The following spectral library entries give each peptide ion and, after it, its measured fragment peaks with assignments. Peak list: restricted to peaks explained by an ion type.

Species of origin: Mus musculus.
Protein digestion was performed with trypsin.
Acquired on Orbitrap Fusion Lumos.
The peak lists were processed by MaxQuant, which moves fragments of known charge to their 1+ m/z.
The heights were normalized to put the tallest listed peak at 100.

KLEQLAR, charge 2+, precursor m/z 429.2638
175.1187;11 [y1]
242.1857;6 [b2]
246.1549;3 [y2]
359.2390;4 [y3]
487.2983;15 [y4]
616.3403;100 [y5]
712.3989;12 [y6-NH3]
729.4235;64 [y6]
Assignment confidence: 0.99

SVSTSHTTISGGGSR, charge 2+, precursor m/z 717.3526
110.0712;4 [imm(H)]
159.1122;17 [a2]
175.1181;4 [y1]
187.1075;21 [b2]
357.1749;3 [b4-H2O]
433.2141;5 [y5]
520.2464;21 [y6]
571.7806;3 [y12-H2O^2]
580.7811;7 [y12^2]
581.2729;6 [b6-H2O]
633.3317;19 [y7]
673.8293;3 [y14^2]
682.3062;5 [b7-H2O]
700.3159;36 [b7]
734.3776;41 [y8]
801.3698;5 [b8]
835.4240;64 [y9]
914.4612;3 [b9]
972.4861;63 [y10]
1059.5162;41 [y11]
1160.5560;4 [y12]
1229.5856;16 [y13-H2O]
1247.5940;100 [y13]
Assignment confidence: 0.99